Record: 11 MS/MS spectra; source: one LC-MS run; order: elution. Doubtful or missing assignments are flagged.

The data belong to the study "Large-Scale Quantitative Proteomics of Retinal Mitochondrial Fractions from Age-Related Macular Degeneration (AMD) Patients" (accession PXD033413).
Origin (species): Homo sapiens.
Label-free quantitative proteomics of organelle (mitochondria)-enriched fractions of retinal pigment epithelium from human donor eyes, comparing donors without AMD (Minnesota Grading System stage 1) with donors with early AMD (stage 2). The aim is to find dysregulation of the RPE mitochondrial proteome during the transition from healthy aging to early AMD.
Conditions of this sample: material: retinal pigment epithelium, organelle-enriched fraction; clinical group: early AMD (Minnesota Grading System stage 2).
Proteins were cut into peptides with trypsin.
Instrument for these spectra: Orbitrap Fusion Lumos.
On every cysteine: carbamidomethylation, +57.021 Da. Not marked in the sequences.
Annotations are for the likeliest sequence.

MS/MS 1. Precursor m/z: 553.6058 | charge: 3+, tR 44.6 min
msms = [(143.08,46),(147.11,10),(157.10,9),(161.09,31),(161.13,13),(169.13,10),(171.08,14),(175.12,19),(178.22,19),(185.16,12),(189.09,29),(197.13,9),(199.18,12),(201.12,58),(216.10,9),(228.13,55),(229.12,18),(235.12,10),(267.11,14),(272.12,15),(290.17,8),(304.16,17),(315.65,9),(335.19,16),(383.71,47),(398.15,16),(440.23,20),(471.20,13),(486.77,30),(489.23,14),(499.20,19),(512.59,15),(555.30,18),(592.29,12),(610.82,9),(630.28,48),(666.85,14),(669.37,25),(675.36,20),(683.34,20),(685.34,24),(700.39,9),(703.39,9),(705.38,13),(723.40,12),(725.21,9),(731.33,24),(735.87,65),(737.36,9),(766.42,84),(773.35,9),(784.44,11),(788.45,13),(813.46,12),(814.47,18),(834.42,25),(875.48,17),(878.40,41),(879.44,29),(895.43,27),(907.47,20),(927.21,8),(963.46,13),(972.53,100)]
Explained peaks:
147.11  y1
290.17  y2
675.36  y6
788.45  y7
875.48  y8
972.53  y9
486.77  y9^2+
555.30  y10^2+
685.34  y12^2+
735.87  y13^2+
189.09  b2
610.82  y11-H2O^2+
171.08  b2-H2O
272.12  b3-H2O
161.09  a2
398.15  internal-MEH
499.20  internal-TMEH
Top hit: STTMEHPSLGQLSE[+14.0157]K
Estimated confidence: high
Other possibilities: none in contention

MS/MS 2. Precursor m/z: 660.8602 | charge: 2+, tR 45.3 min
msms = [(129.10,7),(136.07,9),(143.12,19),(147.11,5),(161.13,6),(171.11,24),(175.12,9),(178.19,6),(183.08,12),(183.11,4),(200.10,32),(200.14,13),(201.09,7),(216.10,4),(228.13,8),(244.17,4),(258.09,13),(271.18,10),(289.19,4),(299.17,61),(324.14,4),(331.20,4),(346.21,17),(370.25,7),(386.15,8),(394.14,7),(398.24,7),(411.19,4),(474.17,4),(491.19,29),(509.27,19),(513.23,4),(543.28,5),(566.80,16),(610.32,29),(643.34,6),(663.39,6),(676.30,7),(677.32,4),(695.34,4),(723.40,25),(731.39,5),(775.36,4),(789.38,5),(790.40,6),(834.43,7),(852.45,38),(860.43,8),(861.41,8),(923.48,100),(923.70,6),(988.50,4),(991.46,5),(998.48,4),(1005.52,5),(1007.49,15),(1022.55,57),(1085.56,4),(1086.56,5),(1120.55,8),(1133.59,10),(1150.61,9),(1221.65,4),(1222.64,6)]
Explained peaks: no assignments
Top hit: not identified

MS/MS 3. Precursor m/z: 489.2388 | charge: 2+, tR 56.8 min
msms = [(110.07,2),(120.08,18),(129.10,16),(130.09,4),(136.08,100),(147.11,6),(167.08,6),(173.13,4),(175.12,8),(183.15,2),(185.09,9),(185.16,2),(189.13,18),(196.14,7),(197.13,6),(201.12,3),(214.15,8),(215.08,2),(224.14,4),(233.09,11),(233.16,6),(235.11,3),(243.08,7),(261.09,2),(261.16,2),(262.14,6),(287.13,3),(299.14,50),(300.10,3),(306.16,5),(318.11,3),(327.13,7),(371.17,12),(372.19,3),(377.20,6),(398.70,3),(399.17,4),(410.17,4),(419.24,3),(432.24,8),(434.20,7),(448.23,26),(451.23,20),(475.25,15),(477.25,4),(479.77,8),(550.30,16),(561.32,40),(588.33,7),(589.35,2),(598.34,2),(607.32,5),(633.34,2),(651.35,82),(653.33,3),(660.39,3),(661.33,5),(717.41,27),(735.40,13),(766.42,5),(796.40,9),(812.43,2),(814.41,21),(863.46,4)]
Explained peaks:
189.13  y1
451.23  y3
550.30  y4
651.35  y5
814.41  y6
327.13  b2
287.13  y2-NH3
434.20  y3-NH3
633.34  y5-H2O
796.40  y6-H2O
398.70  y6-H2O^2+
410.17  b3-H2O
299.14  a2
173.13  internal-TV-CO
201.12  internal-TV
120.08  immonium F
136.08  immonium Y
Top hit: YYTVFDR[+14.0157]
Estimated confidence: moderate
Other possibilities: YYTVFD[+14.0157]R, very low
The site of the modification is ambiguous.

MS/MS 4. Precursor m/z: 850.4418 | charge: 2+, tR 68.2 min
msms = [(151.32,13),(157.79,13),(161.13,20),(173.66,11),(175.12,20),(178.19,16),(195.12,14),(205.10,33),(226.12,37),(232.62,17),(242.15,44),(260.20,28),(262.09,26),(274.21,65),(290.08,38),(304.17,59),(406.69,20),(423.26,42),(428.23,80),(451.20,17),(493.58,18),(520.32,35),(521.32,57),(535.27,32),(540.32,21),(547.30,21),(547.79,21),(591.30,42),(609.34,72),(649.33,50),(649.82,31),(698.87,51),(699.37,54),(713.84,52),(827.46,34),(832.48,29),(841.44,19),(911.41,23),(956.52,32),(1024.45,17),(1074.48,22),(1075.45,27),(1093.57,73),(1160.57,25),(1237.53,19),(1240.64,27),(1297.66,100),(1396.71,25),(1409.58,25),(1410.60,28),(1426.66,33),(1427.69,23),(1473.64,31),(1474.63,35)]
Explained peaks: no assignments
Top hit: no confident match

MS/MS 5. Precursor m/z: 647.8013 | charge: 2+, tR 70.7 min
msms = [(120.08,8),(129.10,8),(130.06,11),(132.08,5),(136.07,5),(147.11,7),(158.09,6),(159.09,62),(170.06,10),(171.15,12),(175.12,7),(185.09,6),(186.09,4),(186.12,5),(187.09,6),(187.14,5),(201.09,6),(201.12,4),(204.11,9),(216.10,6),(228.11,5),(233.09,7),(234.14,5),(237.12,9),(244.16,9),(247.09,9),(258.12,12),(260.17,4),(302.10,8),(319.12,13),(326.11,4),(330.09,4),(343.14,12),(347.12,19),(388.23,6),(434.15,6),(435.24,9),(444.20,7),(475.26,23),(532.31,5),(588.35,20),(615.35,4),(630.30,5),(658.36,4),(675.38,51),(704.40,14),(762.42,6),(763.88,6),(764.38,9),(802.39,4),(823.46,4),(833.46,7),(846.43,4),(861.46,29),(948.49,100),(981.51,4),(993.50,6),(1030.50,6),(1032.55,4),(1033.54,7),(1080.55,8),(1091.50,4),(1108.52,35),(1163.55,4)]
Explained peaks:
260.17  y2
388.23  y3
475.26  y4
588.35  y5
675.38  y6
861.46  y7
948.49  y8
1108.52  y9
347.12  b2
434.15  b3
658.36  y6-NH3
1091.50  y9-NH3
319.12  a2
201.12  internal-SL
216.10  internal-SQ
159.09  immonium W
Top hit: WCSWSLSQAR[+14.0157]
Estimated confidence: very low
Other possibilities: none in contention

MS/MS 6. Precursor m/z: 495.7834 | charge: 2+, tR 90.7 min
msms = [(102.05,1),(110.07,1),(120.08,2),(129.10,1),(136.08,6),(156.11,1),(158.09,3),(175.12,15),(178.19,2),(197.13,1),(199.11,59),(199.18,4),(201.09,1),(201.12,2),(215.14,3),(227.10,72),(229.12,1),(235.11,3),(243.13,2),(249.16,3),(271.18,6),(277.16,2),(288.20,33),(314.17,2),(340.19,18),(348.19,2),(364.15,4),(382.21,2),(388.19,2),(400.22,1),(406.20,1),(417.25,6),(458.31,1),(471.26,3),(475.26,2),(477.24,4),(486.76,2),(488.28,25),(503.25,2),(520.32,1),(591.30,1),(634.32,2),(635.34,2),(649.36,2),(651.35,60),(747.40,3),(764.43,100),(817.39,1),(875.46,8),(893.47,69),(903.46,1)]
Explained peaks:
175.12  y1
288.20  y2
417.25  y3
199.11  b2
475.26  b4
158.09  y1-NH3
271.18  y2-NH3
400.22  y3-NH3
102.05  immonium E
136.08  immonium Y
Top hit: TPLYVEIR
Estimated confidence: very high
Other possibilities: none in contention

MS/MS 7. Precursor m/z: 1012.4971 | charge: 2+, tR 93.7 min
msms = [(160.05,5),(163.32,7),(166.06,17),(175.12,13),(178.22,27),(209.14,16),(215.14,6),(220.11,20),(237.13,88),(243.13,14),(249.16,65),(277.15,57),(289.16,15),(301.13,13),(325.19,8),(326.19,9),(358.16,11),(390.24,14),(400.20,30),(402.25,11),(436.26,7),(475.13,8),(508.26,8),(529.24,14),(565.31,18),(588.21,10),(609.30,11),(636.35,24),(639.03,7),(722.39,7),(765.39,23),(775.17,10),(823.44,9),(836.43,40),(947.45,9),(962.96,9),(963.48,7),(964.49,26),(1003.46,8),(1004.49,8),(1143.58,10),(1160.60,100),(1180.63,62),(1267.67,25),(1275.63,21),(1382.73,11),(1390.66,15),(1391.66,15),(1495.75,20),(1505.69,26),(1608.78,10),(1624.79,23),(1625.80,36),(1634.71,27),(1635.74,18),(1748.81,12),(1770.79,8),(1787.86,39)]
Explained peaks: no assignments
Top hit: not identified

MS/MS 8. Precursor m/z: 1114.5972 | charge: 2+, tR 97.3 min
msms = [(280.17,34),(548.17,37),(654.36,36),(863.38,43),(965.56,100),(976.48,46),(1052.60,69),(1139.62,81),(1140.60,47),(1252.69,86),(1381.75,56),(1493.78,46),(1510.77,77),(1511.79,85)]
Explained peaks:
654.36  y6
965.56  y9
1052.60  y10
1139.62  y11
1252.69  y12
1381.75  y13
1510.77  y14
976.48  b8
1493.78  y14-NH3
1511.79  y14 13C
Top hit: KLFETVEELSSPLTAHVTGR[+14.0157]
Estimated confidence: very low
Other possibilities: none in contention

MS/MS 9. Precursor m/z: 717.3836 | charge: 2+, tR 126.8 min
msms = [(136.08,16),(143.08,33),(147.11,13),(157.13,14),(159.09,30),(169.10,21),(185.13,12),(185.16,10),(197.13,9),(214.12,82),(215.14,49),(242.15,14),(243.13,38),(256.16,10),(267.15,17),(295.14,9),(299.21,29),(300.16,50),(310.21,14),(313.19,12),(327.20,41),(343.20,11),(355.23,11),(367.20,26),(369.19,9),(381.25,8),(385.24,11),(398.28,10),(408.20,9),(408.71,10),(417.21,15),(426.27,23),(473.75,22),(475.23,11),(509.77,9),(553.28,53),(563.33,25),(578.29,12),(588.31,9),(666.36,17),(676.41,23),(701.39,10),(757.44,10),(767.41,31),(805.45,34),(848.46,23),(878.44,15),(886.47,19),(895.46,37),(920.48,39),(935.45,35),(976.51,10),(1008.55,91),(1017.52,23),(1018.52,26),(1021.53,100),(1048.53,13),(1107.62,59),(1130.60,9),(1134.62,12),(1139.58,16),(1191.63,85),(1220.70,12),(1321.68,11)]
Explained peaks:
563.33  y4
676.41  y5
805.45  y6
920.48  y7
1021.53  y8
1134.62  y9
1191.63  y10
243.13  b2
300.16  b3
215.14  a2
Top hit: LEGLTDEINFLR[+14.0157]
Estimated confidence: high
Other possibilities: none in contention

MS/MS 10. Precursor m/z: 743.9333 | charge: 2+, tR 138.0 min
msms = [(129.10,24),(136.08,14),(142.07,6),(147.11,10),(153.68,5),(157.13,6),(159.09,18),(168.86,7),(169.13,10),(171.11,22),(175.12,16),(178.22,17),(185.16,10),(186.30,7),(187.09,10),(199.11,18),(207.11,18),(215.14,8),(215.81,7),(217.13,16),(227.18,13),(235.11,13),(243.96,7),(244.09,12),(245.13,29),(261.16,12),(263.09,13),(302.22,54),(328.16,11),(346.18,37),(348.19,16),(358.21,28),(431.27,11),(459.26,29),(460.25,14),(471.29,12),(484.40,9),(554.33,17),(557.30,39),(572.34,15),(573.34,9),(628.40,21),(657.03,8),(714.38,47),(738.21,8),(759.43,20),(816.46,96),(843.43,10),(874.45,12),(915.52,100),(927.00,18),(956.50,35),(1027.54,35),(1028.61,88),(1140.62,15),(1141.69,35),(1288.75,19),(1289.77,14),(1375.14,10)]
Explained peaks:
302.22  y2
759.43  y6
816.46  y7
915.52  y8
1028.61  y9
1141.69  y10
199.11  b2
346.18  b3
459.26  b4
572.34  b5
328.16  b3-H2O
554.33  b5-H2O
171.11  a2
431.27  a4
217.13  internal-PF-CO
227.18  internal-LL
245.13  internal-PF
261.16  internal-FL
358.21  internal-PFL
471.29  internal-PFLL
Top hit: TPFLLVGTQIDLR[+14.0157]
Estimated confidence: low
Other possibilities: TPFLLVGTQID[+14.0157]LR, very low
The site of the modification is ambiguous.

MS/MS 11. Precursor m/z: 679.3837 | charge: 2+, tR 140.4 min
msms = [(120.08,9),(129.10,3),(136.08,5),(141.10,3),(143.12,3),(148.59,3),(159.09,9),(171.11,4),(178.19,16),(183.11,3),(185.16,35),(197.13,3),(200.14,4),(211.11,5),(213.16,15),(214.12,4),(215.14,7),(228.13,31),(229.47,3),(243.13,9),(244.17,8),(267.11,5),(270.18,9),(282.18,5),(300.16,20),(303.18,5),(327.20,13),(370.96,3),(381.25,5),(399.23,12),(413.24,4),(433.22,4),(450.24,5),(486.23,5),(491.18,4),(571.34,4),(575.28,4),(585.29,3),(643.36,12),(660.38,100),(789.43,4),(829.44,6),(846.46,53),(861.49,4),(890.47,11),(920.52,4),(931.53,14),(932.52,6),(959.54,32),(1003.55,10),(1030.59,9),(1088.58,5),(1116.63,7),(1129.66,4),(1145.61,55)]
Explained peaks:
303.18  y3
660.38  y6
846.46  y7
959.54  y8
1088.58  y9
1145.61  y10
213.16  b2
270.18  b3
399.23  b4
643.36  y6-NH3
829.44  y7-NH3
185.16  a2
143.12  internal-LG-CO
171.11  internal-LG
215.14  internal-EL-CO
243.13  internal-EL
300.16  internal-LGE
413.24  internal-LGEL
486.23  internal-GELW
120.08  immonium F
159.09  immonium W
Top hit: VLGELWPLFGGR[+14.0157]
Estimated confidence: high
Other possibilities: none in contention